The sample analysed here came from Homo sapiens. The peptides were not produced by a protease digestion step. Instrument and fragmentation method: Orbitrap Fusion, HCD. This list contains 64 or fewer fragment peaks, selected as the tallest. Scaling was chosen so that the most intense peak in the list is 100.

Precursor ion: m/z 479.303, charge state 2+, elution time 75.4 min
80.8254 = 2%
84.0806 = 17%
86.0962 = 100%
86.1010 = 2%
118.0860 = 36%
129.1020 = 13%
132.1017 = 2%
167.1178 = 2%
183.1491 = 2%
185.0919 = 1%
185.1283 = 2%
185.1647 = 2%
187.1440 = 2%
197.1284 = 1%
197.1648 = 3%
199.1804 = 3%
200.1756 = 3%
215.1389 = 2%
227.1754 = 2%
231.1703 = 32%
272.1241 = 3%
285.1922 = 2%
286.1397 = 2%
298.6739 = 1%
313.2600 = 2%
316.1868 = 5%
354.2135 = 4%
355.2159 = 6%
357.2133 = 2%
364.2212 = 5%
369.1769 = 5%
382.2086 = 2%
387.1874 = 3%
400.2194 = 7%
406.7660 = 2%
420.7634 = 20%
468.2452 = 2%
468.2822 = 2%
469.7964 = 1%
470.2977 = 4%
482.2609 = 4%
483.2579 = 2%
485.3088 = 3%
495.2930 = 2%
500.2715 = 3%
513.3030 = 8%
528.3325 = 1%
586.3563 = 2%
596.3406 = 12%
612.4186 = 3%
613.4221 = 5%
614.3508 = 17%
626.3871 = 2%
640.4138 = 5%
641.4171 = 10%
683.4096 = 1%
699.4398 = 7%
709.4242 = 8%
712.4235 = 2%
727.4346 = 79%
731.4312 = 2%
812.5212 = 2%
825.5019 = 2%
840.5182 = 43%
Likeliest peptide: KVGDITILV (99%)
Molecular formula: C44H80N10O13
Intensity explained: 82%
Cleavages seen: 6 of 8
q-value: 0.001
Organism: Homo sapiens
Measured neutral mass: 956.591 Da
Ion assignments: y1 at 118.0860; y2 at 231.1703; b3 at 285.1922; b4 at 400.2194; b5 at 513.3030; b6 at 614.3508; b7 at 727.4346; b7 2+ at 364.2212; b8 at 840.5182; b8 2+ at 420.7634; y7-H2O at 712.4235; b4-H2O at 382.2086; b5-H2O at 495.2930; b6-H2O at 596.3406; b6-H2O 2+ at 298.6739; b7-H2O at 709.4242; b7-H2O 2+ at 355.2159; a2 at 200.1756; a5 at 485.3088; a6 at 586.3563; a7 at 699.4398; a8 at 812.5212; p-H2O 2+ at 470.2977; IT-CO internal at 187.1440; IT-H2O internal at 197.1284; IL-CO internal at 199.1804; IT internal at 215.1389; IL internal at 227.1754; VGD internal at 272.1241; GDI internal at 286.1397; GDIT internal at 387.1874; imm. K-NH3 at 84.0806; imm. L/I at 86.0962